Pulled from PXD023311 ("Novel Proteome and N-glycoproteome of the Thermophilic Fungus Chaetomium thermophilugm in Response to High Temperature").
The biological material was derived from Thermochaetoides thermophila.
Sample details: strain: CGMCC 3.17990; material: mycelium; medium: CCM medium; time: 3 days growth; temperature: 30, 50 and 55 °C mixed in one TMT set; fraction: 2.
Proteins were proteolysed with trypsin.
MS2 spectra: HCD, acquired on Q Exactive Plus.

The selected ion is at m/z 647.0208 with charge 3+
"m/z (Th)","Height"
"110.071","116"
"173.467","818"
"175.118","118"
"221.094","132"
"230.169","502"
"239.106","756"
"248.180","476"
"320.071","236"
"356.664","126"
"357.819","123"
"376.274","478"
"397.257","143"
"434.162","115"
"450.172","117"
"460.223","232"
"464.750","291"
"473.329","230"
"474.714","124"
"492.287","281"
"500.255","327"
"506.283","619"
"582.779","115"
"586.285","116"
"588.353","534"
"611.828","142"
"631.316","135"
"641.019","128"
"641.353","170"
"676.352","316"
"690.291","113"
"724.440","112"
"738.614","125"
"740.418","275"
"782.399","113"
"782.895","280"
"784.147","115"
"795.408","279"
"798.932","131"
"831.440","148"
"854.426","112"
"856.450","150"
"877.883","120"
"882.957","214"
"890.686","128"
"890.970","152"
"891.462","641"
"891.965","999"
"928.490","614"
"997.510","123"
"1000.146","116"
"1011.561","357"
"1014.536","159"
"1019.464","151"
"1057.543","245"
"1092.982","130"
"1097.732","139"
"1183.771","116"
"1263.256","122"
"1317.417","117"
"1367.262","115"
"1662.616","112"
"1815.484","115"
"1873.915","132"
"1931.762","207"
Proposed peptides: {"(+229.16)-DDGK(+229.16)HPGGEPDK(+229.16)": "very strong"}
Mods: a TMT 6/10/11-plex tag on the N-terminus, a TMT 6/10/11-plex tag on K4 and a TMT 6/10/11-plex tag on K12; Elemental formula: C75[13C]12H138N19[15N]3O27; Calculated monoisotopic mass: 1938.0415 Da; Error: -0.5 ppm; Backbone bonds with an ion: 6 of 11; From protein: Putative ER to golgi transport protein (CTHT_0017030, G0S2F3); Position in protein: 512-523; Organism: Chaetomium thermophilum; Neutral mass: 1938.041 Da; Residues whose order the peaks leave open: D1-D2, G3-H5, P10-D11
Fragment assignments:
imm(H) 110.071
whole tag 230.169
y1 376.274
b2 460.223
y7²⁺ 464.750
b5²⁺ 506.283
y3 588.353
b8²⁺ 611.828
precursor-H2O³⁺ 641.019
precursor-H2O³⁺ isotope 641.353
b9²⁺ 676.352
y10²⁺ 740.418
b11²⁺ 782.399
y6 831.440
y7 928.490
b5 1011.561